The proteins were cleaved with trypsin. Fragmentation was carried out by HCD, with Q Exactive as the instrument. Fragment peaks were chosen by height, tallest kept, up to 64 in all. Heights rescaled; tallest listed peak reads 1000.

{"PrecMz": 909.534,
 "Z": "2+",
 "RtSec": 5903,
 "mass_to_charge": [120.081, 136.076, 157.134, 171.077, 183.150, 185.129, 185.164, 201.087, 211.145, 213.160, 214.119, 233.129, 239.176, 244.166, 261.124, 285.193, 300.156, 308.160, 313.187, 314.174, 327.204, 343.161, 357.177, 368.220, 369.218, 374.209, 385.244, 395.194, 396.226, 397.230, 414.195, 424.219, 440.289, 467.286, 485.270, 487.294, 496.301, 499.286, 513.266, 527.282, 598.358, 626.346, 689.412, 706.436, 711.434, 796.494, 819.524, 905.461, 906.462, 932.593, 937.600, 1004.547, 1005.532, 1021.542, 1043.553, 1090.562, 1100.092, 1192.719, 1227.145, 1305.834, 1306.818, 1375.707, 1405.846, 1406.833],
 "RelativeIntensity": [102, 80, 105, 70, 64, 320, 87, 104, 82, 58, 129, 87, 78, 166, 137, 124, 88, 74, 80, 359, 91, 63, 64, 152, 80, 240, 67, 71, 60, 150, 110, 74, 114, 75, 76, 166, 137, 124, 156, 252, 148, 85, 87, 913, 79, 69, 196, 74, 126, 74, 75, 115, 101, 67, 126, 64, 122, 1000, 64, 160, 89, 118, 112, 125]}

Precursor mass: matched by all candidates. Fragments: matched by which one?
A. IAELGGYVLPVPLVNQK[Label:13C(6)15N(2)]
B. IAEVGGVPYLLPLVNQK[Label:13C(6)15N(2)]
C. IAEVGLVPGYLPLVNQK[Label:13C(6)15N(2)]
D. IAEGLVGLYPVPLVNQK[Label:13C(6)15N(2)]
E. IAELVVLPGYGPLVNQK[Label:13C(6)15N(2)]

The peptide is IAEVGGVPYLLPLVNQK[Label:13C(6)15N(2)] (B). Ion matches (b and y): 5 for A, 11 for B, 7 for C, 5 for D and 5 for E.

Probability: 0.99
Annotation: 136.08 (imm Y), 157.13 (a2), 183.15 (internal-LP-CO), 185.13 (b2), 185.16 (internal-LV-CO), 201.09 (internal-AE), 211.15 (internal-LP), 213.16 (internal-LV), 214.12 (internal-VN), 233.13 (internal-PY-CO), 261.12 (internal-PY), 300.16 (internal-AEV), 313.19 (internal-VGGV), 314.17 (b3), 327.20 (internal-LVN), 343.16 (internal-EVGG), 357.18 (internal-AEVG), 374.21 (internal-PYL), 397.23 (y3), 487.29 (internal-PYLL), 496.30 (y4), 499.29 (a6), 527.28 (b6), 598.36 (a7), 626.35 (b7), 689.41 (y6-NH3), 706.44 (y6), 819.52 (y7), 932.59 (y8), 1192.72 (y10), 1405.85 (y13)